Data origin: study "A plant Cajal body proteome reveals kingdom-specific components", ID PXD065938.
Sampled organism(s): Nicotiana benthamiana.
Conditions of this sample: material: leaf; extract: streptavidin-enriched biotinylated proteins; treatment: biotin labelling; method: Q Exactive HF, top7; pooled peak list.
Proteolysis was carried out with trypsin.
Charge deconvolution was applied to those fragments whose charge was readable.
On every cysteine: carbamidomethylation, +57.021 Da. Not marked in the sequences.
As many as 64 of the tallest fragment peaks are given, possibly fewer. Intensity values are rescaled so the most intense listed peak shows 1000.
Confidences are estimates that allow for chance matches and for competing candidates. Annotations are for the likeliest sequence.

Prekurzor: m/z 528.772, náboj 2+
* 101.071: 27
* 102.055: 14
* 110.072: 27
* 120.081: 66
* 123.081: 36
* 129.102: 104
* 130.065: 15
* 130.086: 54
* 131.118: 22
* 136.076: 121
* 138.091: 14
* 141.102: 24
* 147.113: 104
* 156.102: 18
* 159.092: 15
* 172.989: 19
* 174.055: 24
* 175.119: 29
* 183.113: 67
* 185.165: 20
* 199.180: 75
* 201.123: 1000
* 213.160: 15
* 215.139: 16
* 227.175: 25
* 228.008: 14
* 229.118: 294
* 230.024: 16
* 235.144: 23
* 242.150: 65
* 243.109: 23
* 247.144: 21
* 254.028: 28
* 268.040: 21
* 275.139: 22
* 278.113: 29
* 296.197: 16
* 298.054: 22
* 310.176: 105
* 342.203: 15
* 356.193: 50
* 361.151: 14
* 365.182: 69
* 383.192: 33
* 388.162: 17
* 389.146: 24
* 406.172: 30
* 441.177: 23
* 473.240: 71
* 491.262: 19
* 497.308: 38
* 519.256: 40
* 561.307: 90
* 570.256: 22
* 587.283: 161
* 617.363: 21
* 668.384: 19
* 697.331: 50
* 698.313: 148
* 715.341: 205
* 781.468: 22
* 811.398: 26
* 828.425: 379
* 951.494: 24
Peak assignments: 147.113: y1, 310.176: y2, 473.240: y3, 587.283: y4, 715.341: y5, 828.425: y6, 229.118: b2, 342.203: b3, 129.102: y1-H2O, 130.086: y1-NH3, 570.256: y4-NH3, 698.313: y5-NH3, 811.398: y6-NH3, 201.123: a2, 199.180: int(LL-CO), 227.175: int(LL), 242.150: int(LQ), 243.109: int(QN), 278.113: int(NY), 356.193: int(LQN), 406.172: int(QNY), 441.177: int(NYY), 519.256: int(LQNY), 101.071: immonium Q, 136.076: immonium Y
Leading candidate: DLLQNYYK (98%)
Modifications: none | Monoisotopic mass: 1055.5288 Da | Explained intensity: 75% | Bond coverage: 6 of 7